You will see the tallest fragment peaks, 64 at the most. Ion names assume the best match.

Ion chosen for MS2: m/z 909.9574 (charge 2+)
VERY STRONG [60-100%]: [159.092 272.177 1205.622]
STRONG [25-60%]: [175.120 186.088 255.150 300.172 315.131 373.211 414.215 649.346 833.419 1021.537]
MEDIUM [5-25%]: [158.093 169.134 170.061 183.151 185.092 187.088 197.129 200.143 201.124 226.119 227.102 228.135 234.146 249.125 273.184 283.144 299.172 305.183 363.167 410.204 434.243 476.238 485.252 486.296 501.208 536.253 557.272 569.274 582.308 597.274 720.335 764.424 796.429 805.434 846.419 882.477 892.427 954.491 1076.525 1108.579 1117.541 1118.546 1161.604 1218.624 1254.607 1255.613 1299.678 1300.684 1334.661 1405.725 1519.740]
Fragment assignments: 373.211 -> y3 +PEK | 486.296 -> y4 +L | 649.346 -> y5 +Y | 796.429 -> y6 +F | 1021.537 -> y8 +PQ | 1108.579 -> y9 +S | 1205.622 -> y10 +P | 1334.661 -> y11 +E | 1405.725 -> y12 +A | 1519.740 -> y13 +N | 300.172 -> b2 +WL | 414.215 -> b3 +N | 485.252 -> b4 +A | 597.274 -> b5-NH3 | 272.177 -> a2 | 158.093 -> internal NA-CO | 185.092 -> internal PS | 186.088 -> internal NA | 226.119 -> internal PQ | 227.102 -> internal EP | 228.135 -> internal LN | 299.172 -> internal LNA | 315.131 -> internal NAE | 410.204 -> internal PSPQ | 536.253 -> internal PQFY | 557.272 -> internal PSPQF | 720.335 -> internal PSPQFY | 159.092 -> imm. W
Interpretation: WLNAEPSPQFYLPEK - very high, 99%
Mods: none
Formula: C87H123N19O24
Error: +0.8 ppm
Share of listed intensity explained: 60%
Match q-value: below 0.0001
Organism: Bombyx mori
Order not fixed by the main ion series: W1-L2, P8-Q9, P13-K15

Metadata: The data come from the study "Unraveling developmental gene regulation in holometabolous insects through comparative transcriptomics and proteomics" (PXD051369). Sample: Bombyx mori. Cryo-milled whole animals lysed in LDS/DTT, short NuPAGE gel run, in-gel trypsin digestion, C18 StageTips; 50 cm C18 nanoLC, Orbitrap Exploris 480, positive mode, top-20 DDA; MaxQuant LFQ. Sample conditions: material: whole animal; time: pupa, day 3 post-pupation; stage: pupa. The protein sample was treated with trypsin for digestion. These are HCD spectra acquired on Orbitrap Exploris 480.